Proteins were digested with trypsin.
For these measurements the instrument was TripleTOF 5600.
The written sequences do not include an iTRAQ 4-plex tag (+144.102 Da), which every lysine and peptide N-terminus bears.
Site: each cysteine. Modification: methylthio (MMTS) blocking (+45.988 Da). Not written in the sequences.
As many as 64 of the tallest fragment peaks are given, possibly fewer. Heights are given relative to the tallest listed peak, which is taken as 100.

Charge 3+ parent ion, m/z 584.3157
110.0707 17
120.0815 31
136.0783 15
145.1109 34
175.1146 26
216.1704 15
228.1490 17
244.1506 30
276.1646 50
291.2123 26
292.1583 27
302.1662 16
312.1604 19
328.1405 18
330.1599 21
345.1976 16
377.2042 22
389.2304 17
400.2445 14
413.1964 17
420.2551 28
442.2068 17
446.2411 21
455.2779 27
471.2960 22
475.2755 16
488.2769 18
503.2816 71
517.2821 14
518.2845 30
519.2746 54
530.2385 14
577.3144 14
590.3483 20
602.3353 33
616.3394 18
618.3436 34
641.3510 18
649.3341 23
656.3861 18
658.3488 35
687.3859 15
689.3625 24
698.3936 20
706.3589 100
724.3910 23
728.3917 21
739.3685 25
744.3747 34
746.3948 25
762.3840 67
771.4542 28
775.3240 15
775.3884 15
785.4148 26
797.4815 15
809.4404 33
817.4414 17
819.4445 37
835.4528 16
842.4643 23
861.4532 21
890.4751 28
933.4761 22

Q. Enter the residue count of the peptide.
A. Number of residues: 15.

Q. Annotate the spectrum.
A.
145.1109: cleaved tag
276.1646: y2
518.2845: y4
519.2746: b3
590.3483: a4
618.3436: b4
649.3341: y5
698.3936: b6-CH4SO
706.3589: y6
744.3747: b6-H2O
762.3840: b6
819.4445: y7
861.4532: b7
890.4751: y8

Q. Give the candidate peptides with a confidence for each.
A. {"M(ox)INVSGVALGMIETR": "99%"}